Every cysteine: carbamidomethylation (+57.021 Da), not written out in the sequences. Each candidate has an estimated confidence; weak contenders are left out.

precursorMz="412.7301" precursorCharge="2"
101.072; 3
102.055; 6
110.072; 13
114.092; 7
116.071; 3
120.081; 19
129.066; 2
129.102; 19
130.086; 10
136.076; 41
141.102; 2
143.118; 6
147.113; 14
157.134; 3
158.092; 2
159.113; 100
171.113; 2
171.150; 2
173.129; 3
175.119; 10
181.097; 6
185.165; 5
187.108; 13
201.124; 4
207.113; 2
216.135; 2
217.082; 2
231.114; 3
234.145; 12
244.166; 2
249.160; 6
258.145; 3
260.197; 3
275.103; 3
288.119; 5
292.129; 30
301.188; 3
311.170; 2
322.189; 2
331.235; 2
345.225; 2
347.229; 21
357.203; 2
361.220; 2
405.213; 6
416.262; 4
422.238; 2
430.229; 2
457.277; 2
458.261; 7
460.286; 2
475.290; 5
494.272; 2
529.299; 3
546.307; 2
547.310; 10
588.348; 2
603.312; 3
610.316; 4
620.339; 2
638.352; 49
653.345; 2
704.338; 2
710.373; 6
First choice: SVYQLSK
Match confidence: 99%
Modifications: none | Molecular formula: C37H61N9O12 | Theoretical neutral mass: 823.4440 Da | Intensity explained: 66% | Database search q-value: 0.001 | Observed mass: 823.446 Da
Annotation:
101.072; 3 imm. Q
102.055; 6 none
110.072; 13 none
114.092; 7 none
116.071; 3 none
120.081; 19 none
129.066; 2 none
129.102; 19 y1-H2O
130.086; 10 y1-NH3
136.076; 41 imm. Y
141.102; 2 none
143.118; 6 none
147.113; 14 y1
157.134; 3 none
158.092; 2 none
159.113; 100 a2
171.113; 2 none
171.150; 2 none
173.129; 3 internal LS-CO
175.119; 10 none
181.097; 6 none
185.165; 5 none
187.108; 13 b2
201.124; 4 internal LS
207.113; 2 none
216.135; 2 y2-H2O
217.082; 2 none
231.114; 3 none
234.145; 12 y2
244.166; 2 none
249.160; 6 none
258.145; 3 none
260.197; 3 none
275.103; 3 none
288.119; 5 none
292.129; 30 internal YQ
301.188; 3 none
311.170; 2 none
322.189; 2 none
331.235; 2 none
345.225; 2 none
347.229; 21 y3
357.203; 2 none
361.220; 2 none
405.213; 6 internal YQL
416.262; 4 none
422.238; 2 none
430.229; 2 none
457.277; 2 y4-H2O
458.261; 7 y4-NH3
460.286; 2 none
475.290; 5 y4
494.272; 2 none
529.299; 3 none
546.307; 2 none
547.310; 10 none
588.348; 2 none
603.312; 3 none
610.316; 4 none
620.339; 2 y5-H2O
638.352; 49 y5
653.345; 2 none
704.338; 2 none
710.373; 6 none

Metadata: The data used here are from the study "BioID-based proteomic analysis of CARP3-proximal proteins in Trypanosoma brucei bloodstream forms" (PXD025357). The sample under study is from Trypanosoma brucei. Sample conditions: material: cells; time: bloodstream form. Proteins were digested with trypsin. These spectra were measured on Q Exactive. Charge deconvolution was applied to those fragments whose charge was readable.